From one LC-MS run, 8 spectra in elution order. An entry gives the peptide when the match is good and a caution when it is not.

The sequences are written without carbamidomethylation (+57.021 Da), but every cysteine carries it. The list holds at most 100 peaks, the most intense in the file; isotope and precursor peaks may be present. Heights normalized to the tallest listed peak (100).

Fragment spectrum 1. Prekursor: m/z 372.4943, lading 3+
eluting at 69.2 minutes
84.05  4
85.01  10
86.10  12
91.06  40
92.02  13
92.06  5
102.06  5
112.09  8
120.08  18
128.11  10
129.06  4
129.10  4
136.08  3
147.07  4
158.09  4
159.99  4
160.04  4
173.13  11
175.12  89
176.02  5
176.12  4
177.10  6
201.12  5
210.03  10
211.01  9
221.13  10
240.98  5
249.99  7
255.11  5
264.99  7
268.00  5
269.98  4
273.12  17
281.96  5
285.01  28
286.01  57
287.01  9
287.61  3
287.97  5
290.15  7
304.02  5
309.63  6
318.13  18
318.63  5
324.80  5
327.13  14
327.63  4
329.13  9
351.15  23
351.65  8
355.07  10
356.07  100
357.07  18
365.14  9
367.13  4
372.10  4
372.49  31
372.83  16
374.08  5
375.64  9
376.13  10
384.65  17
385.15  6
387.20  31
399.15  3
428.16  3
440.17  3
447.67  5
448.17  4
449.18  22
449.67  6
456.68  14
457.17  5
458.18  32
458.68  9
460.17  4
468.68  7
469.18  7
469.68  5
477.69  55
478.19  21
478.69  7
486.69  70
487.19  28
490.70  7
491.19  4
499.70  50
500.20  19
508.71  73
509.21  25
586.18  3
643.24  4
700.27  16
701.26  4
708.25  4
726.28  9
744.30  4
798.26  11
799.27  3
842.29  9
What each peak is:
- 112.09: Imm-R-17
- 120.08: Imm-F
- 158.09: y1-17
- 173.13: a2
- 175.12: y1
- 176.12: y1+i
- 201.12: b2
- 273.12: y2-17
- 290.15: y2
- 318.13: y5-18^2
- 318.63: y5-18^2+i
- 327.13: y5^2
- 327.63: y5^2+i
- 372.49: prec^3
- 372.83: prec^3+i
- 375.64: y6-18^2
- 376.13: y6-17^2
- 384.65: y6^2
- 385.15: y6^2+i
- 387.20: y3
- 449.18: y7-18^2
- 449.67: y7-18^2+i
- 458.18: y7^2
- 458.68: y7^2+i
- 499.70: y8-18^2
- 500.20: y8-18^2+i
- 508.71: y8^2
- 509.21: y8^2+i
Best hit: VTFDVEPDR, carrying a calcium ion in place of two protons (+37.947 Da) at an undetermined site, fairly high
Neutral mass: 1114.461 Da

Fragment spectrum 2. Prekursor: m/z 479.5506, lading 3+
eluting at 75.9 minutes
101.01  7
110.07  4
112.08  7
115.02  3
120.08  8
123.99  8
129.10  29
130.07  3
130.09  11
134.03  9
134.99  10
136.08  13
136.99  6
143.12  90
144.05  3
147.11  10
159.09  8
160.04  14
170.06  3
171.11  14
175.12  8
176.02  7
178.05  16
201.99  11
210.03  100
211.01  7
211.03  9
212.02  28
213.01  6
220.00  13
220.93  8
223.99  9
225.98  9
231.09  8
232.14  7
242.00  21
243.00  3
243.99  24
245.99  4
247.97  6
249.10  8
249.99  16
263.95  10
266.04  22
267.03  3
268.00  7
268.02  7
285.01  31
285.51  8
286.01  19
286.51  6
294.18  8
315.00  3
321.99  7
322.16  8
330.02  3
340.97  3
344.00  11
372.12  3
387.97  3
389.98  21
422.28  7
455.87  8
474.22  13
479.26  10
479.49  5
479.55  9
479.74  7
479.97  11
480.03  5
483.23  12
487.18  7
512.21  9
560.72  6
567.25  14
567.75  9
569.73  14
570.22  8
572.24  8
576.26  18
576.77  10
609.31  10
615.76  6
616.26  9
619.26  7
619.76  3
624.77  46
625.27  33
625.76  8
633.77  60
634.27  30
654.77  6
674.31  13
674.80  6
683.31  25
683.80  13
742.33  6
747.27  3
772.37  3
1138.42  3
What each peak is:
- 120.08: Imm-F
- 129.10: y1-18
- 130.09: y1-17
- 136.08: Imm-Y
- 143.12: a2
- 147.11: y1
- 171.11: b2
- 294.18: y2
- 422.28: y3
- 455.87: y12^3
- 474.22: y8-18^2
- 479.55: prec^3
- 483.23: y8^2
- 567.25: y10-18^2
- 567.75: y10-18^2+i
- 572.24: b11^2
- 576.26: y10^2
- 624.77: y11-18^2
- 625.27: y11-18^2+i
- 633.77: y11^2
- 634.27: y11^2+i
- 674.31: y12-18^2
- 674.80: y12-17^2
- 683.31: y12^2
- 683.80: y12^2+i
Best hit: AVDADLGGYDKFK plus a calcium ion in place of two protons (+37.947 Da), site not determined, fairly high
Neutral mass: 1435.630 Da

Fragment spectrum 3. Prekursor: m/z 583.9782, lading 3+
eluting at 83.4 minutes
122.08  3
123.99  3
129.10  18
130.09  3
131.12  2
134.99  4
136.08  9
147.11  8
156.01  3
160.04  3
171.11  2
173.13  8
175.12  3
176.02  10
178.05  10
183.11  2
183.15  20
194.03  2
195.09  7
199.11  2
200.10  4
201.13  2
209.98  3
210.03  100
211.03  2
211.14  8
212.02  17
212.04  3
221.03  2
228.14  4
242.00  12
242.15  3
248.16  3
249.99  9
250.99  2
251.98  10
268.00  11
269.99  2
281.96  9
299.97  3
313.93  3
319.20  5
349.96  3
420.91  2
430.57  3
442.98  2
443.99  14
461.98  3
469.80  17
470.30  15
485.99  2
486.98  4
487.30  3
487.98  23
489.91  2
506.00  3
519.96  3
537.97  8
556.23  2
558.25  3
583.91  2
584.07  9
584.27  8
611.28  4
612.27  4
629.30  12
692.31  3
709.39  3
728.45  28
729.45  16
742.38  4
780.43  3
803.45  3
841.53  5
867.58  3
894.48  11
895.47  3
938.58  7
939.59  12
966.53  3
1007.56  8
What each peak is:
- 129.10: y1-18
- 130.09: y1-17
- 136.08: Imm-Y
- 147.11: y1
- 200.10: b2
- 248.16: y2
- 319.20: y3
- 558.25: b5
- 611.28: b6-18
- 612.27: b6-17
- 629.30: b6
- 709.39: y6
- 742.38: b7
- 780.43: y7
- 894.48: y8
- 1007.56: y9
Best hit: QATEQAILNANYIATK with an M+1 precursor, high
Chemical formula: C76H125N21O26; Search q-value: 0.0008; Neutral mass: 1748.913 Da (M+1 peak)

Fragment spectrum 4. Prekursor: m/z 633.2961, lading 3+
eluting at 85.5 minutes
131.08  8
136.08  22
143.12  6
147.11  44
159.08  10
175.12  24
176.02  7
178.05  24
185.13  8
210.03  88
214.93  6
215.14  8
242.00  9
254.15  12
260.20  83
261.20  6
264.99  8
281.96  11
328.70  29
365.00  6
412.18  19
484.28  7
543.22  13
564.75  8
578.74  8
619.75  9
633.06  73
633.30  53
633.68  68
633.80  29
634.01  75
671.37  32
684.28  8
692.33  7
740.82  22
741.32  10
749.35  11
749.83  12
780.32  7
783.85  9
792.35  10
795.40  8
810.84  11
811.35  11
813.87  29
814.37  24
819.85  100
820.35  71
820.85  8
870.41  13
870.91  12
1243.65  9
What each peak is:
- 131.08: a2
- 147.11: y1
- 159.08: b2
- 254.15: b3-18
- 260.20: y2
- 261.20: y2+i
- 412.18: internal PAGAD
- 633.30: prec^3
- 671.37: y7
- 740.82: y15-17^2
- 741.32: y15-17^2+i
- 749.35: y15^2
- 813.87: y16^2
- 814.37: y16^2+i
- 870.41: y17^2
- 870.91: y17^2+i
- 1243.65: y13
Best hit: GTLEDTSLTEAAPAGADIK plus a calcium ion in place of two protons (+37.947 Da), site not determined, low
Neutral mass: 1896.866 Da

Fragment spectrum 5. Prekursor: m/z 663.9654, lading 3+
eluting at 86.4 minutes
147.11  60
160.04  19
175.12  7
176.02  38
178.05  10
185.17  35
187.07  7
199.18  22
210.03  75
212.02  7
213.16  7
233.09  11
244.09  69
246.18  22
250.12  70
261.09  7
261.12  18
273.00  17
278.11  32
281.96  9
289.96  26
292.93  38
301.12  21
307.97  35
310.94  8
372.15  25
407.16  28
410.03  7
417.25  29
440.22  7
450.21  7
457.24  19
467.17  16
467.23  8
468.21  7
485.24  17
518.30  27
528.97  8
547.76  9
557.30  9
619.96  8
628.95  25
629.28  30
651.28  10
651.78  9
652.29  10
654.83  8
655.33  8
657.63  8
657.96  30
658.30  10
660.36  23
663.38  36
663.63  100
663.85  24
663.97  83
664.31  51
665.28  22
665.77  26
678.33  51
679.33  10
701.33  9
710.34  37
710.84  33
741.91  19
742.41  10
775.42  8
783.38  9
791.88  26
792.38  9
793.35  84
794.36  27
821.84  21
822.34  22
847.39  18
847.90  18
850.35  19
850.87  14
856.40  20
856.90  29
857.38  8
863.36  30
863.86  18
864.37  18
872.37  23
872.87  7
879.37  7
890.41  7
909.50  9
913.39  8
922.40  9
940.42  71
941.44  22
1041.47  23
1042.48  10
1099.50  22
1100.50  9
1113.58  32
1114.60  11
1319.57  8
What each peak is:
- 147.11: y1
- 244.09: b3
- 246.18: y2
- 301.12: internal GGAD
- 372.15: b4
- 407.16: internal GADY
- 417.25: y4
- 457.24: a5
- 467.23: b5-18
- 468.21: b5-17
- 485.24: b5
- 518.30: y5
- 651.28: y11-18^2
- 651.78: y11-18^2+i
- 652.29: y11-18^2+2i
- 657.63: prec-18^3
- 657.96: prec-17^3
- 663.63: prec^3
- 663.97: prec^3+i
- 664.31: prec^3+2i
- 678.33: y6
- 679.33: y6+i
- 793.35: y7
- 794.36: y7+i
- 922.40: y8-18
- 940.42: y8
- 1041.47: y9
- 1042.48: y9+i
- 1319.57: y11
Best hit: GADQIGGADYTFDCTGNVK with an M+1 precursor, fairly high
Chemical formula: C83H125N23O32S; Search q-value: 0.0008; Neutral mass: 1988.874 Da (M+1 peak)

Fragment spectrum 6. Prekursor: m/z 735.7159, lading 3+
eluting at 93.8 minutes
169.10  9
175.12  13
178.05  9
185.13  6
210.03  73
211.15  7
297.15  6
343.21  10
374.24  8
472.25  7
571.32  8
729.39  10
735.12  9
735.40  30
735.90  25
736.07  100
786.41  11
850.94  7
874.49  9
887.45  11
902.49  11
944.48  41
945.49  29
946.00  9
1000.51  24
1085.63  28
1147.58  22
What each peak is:
- 169.10: internal AP
- 175.12: y1
- 297.15: b4-18
- 343.21: y3
- 472.25: y4
- 571.32: y5
- 729.39: y7
- 786.41: y8
- 850.94: y16-17^2
- 887.45: y9
- 944.48: y10
- 945.49: y10+i
- 1000.51: b10
- 1147.58: b11
Best hit: AGSVTADRLEFIGTGGTVEAPR with an M+1 precursor, fairly high
Chemical formula: C94H154N28O33; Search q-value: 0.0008; Neutral mass: 2204.126 Da (M+1 peak)

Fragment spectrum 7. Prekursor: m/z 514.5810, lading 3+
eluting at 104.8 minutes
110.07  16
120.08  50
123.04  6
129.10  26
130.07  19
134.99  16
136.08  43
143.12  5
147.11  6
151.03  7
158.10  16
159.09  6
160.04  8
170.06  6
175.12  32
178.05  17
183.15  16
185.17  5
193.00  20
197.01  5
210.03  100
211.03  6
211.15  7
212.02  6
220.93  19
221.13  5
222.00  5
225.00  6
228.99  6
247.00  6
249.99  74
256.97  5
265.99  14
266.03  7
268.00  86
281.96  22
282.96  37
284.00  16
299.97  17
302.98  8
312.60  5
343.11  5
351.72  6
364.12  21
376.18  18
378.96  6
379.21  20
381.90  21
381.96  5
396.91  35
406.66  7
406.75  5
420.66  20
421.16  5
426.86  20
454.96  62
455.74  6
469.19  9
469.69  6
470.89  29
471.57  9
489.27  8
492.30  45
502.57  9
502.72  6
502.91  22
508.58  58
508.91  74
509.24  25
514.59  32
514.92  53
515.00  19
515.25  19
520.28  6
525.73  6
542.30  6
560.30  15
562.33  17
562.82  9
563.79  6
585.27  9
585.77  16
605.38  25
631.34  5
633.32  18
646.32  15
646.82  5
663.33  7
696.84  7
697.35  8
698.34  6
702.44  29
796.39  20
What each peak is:
- 120.08: Imm-F
- 158.10: y1-17
- 175.12: y1
- 351.72: y6^2
- 379.21: y3
- 471.57: y13^3
- 492.30: y4
- 508.58: prec-18^3
- 508.91: prec-17^3
- 514.59: prec^3
- 514.92: prec^3+i
- 515.25: prec^3+2i
- 520.28: y9^2
- 563.79: y10^2
- 605.38: y5
- 663.33: y12^2
- 698.34: y13-17^2
- 702.44: y6
Best hit: ESAQSEGLPLIGFR plus a potassium ion in place of a proton (+37.956 Da), site not determined, low
Neutral mass: 1540.721 Da

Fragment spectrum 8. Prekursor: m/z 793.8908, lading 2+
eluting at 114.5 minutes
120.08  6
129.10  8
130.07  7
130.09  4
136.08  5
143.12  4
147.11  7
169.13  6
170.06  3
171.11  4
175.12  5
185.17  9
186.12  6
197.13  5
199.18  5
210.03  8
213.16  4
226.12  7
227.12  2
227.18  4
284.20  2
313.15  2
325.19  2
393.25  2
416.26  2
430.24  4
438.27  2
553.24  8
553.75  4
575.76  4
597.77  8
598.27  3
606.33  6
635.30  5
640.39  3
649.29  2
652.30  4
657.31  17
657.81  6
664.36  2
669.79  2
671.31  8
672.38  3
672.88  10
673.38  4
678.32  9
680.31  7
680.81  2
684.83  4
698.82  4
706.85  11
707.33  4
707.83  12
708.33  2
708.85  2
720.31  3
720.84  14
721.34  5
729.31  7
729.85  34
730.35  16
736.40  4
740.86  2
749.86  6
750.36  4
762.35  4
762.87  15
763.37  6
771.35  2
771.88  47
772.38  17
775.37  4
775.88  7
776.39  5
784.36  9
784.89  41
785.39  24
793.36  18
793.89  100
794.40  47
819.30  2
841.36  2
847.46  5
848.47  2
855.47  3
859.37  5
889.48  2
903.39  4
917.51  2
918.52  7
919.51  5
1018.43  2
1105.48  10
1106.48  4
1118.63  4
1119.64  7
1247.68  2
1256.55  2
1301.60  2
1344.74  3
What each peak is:
- 120.08: Imm-F
- 129.10: y1-18
- 130.09: y1-17
- 143.12: a2
- 147.11: y1
- 171.11: b2
- 284.20: b3
- 393.25: y3
- 438.27: b5-18
- 652.30: y12^2
- 708.85: y13^2
- 736.40: y7
- 784.89: prec-18^2
- 785.39: prec-18^2+i
- 793.89: prec^2
- 794.40: prec^2+i
- 903.39: y8
- 1018.43: y9
Best hit: GLLTALDEGTANFVK with a calcium ion in place of two protons (+37.947 Da) (unlocalised), medium
Neutral mass: 1585.767 Da

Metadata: The proteins underwent trypsin digestion. The instrument was Q Exactive.